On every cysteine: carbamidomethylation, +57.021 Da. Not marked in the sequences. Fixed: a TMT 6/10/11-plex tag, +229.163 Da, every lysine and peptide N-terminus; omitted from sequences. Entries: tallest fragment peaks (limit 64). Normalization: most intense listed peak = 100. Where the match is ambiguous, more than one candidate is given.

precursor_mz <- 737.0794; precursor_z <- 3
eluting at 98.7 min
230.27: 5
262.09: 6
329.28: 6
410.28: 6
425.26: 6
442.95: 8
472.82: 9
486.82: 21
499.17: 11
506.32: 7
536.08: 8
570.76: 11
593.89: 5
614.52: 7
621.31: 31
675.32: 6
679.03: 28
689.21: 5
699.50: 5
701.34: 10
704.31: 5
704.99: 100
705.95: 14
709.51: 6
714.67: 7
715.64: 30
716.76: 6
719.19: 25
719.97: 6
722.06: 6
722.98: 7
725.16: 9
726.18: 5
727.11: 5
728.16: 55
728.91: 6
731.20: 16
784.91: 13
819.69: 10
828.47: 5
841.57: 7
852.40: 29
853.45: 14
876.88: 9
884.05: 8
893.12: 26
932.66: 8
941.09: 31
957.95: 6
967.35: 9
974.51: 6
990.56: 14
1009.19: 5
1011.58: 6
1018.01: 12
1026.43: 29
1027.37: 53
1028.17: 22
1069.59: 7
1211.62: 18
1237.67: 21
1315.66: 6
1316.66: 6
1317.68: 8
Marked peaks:
728.16 → b10++
941.09 → y15++
679.03 → b9++
893.12 → b13++
1237.67 → y11
486.82 → b5++
731.20 → precursor-H2O+++
784.91 → b11++
1018.01 → b15++
570.76 → y10++ or b7++
819.69 → b12-H2O++
876.88 → y14++
884.05 → b13-H2O++
614.52 → b8++
841.57 → y13++
425.26 → y3
329.28 → b1
974.51 → b14++
262.09 → y2
1009.19 → b15-H2O++
828.47 → b12++
Putative IDs: {"VQASKPASEVISEYSR": "secure, 99%"}
Modifications: only the fixed ones
Molecular formula: C91[13C]8H163N23[15N]2O31
Precursor mass error: +0.4 ppm
Bonds covered: 12 of 15
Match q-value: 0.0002
Precursor neutral mass: 2208.216 Da
Residues the ladder does not order: S4-K5, P6-S8

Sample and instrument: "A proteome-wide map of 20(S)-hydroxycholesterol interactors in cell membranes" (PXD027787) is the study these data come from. Taxon: Mus musculus. Proteolysis was carried out with trypsin. The fragments were produced by CID. Fragments were measured at unit resolution, so match them within 0.5 m/z.